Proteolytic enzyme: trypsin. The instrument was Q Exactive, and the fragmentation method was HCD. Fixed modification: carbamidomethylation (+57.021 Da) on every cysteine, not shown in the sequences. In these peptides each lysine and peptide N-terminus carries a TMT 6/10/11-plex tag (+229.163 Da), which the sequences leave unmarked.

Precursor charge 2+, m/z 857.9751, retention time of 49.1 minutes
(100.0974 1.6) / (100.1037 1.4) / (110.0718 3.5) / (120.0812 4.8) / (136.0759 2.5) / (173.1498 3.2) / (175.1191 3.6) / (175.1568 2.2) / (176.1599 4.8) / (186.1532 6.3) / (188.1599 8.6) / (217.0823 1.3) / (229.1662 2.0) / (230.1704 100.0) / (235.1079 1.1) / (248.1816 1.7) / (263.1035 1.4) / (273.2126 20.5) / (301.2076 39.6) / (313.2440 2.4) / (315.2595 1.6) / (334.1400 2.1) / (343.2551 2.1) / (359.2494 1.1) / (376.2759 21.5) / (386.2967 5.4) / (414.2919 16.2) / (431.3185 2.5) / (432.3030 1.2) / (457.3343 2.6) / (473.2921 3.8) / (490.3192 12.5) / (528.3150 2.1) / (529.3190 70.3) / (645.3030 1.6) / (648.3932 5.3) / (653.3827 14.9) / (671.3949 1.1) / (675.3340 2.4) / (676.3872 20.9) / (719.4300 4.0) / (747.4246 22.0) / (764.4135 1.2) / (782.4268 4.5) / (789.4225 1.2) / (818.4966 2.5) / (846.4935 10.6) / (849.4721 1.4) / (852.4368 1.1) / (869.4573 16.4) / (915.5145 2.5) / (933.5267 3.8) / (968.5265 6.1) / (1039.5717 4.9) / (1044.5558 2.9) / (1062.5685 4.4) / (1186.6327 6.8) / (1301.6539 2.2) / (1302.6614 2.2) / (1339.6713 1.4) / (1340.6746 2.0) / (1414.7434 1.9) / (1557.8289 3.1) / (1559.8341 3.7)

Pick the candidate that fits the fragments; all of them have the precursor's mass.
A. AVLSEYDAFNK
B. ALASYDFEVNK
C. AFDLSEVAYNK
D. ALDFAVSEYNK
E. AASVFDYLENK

D (ALDFAVSEYNK). Ion matches (b and y): 5 for A, 7 for B, 9 for C, 19 for D and 5 for E.

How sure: 99%
Fragment matches: [(120.0812, "immonium F"), (136.0759, "immonium Y"), (217.0823, "int(SE)"), (230.1704, "whole tag"), (235.1079, "int(DF-CO)"), (263.1035, "int(DF)"), (273.2126, "a1"), (301.2076, "b1"), (334.1400, "int(DFA)"), (359.2494, "y1-NH3"), (376.2759, "y1"), (386.2967, "a2"), (414.2919, "b2"), (473.2921, "y2-NH3"), (490.3192, "y2"), (529.3190, "b3"), (648.3932, "a4"), (653.3827, "y3"), (676.3872, "b4"), (719.4300, "a5"), (747.4246, "b5"), (764.4135, "y4-H2O"), (782.4268, "y4"), (818.4966, "a6"), (846.4935, "b6"), (852.4368, "y5-NH3"), (869.4573, "y5"), (915.5145, "b7-H2O"), (933.5267, "b7"), (968.5265, "y6"), (1039.5717, "y7"), (1044.5558, "b8-H2O"), (1062.5685, "b8"), (1186.6327, "y8"), (1301.6539, "y9"), (1302.6614, "y9 iso1"), (1339.6713, "b10"), (1340.6746, "b10 iso1"), (1414.7434, "y10")]